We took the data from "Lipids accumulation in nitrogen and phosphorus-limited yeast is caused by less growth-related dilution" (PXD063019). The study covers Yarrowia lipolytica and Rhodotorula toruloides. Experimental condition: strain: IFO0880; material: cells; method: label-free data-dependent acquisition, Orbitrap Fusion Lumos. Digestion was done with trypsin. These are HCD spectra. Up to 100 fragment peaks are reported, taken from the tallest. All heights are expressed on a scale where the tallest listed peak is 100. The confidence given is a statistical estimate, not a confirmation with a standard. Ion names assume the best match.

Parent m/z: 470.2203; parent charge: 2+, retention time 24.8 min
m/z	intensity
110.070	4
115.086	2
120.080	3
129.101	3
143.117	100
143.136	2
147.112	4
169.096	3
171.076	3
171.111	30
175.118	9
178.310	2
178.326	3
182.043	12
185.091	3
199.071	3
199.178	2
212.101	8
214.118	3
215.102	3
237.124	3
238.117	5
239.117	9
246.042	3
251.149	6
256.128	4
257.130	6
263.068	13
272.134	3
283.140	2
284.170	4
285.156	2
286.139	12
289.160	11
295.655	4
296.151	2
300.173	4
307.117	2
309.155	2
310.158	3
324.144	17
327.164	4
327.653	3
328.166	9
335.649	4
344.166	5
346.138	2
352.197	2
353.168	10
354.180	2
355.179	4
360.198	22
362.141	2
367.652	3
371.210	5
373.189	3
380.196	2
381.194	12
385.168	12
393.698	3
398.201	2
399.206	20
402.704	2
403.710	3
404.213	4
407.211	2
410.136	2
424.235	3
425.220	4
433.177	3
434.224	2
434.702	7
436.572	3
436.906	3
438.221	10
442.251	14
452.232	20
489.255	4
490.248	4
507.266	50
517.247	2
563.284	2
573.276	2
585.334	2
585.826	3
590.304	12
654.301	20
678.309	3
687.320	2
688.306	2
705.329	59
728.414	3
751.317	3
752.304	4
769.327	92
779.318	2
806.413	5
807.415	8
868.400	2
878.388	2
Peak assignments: [(120.080, "F immonium"), (143.117, "a(2)"), (171.111, "b(2)"), (175.118, "y(1)"), (215.102, "int(VD)"), (263.068, "int(DM[+15.9949])"), (272.134, "y(2)-NH3"), (286.139, "b(3)"), (289.160, "y(2)"), (295.655, "y(5)-CH4SO 2+"), (327.653, "y(5) 2+"), (353.168, "y(6)-CH4SO 2+"), (360.198, "y(3)"), (385.168, "y(6) 2+"), (402.704, "y(7)-CH4SO 2+"), (410.136, "int(DM[+15.9949]F)"), (433.177, "b(4)"), (434.702, "y(7) 2+"), (438.221, "parent-CH4SO 2+"), (489.255, "y(4)-H2O"), (507.266, "y(4)"), (590.304, "y(5)-CH4SO"), (654.301, "y(5)"), (705.329, "y(6)-CH4SO"), (751.317, "y(6)-H2O"), (752.304, "y(6)-NH3"), (769.327, "y(6)"), (868.400, "y(7)")]
Match: AVDM[+15.9949]FANR
Confidence in the match: 0.99
Not ruled out: none
Precursor error: -2.1 ppm
Explained intensity: 62%
From protein: Uncharacterized protein (FGENESH: predicted gene_10.91, A0A0K3CKD2)
Taxon: Rhodotorula toruloides
Precursor neutral mass: 938.426 Da